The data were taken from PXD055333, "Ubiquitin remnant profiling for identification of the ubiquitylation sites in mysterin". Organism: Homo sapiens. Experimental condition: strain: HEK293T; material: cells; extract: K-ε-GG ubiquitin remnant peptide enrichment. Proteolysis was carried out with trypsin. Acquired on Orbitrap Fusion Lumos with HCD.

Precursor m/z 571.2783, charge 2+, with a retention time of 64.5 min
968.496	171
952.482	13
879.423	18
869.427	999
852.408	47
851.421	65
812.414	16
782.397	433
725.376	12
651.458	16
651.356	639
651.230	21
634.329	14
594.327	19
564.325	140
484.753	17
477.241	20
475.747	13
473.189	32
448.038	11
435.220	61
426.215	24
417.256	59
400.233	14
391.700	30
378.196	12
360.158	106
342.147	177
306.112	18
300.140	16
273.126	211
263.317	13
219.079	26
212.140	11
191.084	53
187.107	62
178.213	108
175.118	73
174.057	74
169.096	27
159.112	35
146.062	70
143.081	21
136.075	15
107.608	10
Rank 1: (+42.01)-MVSMSFK(+114.04)R (0.99)
PTMs: acetylation on the N-terminus and a diglycine remnant of ubiquitin on K7 | Molecular formula: C48H80N14O14S2 | Theoretical neutral mass: 1140.5420 Da | Precursor mass error: +0.1 ppm | Bond coverage: 7 of 7 | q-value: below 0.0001 | Organism: Homo sapiens | Measured neutral mass: 1140.542 Da | Order taken from the database: none
Assignments: 869.427 = y6, 651.356 = y4, 782.397 = y5, 273.126 = b2, 342.147 = b3-H2O, 968.496 = y7, 564.325 = y3, 360.158 = b3, 174.057 = b1, 175.118 = y1, 146.062 = a1, 851.421 = y6-H2O, 187.107 = int. VS, 435.220 = y6 2+, 417.256 = y2, 191.084 = int. SM-CO, 852.408 = y6-NH3, 159.112 = int. VS-CO, 473.189 = b4-H2O, 391.700 = y5 2+, 169.096 = int. VS-H2O, 219.079 = int. SM, 426.215 = y6-H2O 2+, 477.241 = int. SFK(+114.04), 306.112 = int. SMS, 484.753 = y7 2+, 634.329 = y4-NH3, 400.233 = y2-NH3, 475.747 = y7-H2O 2+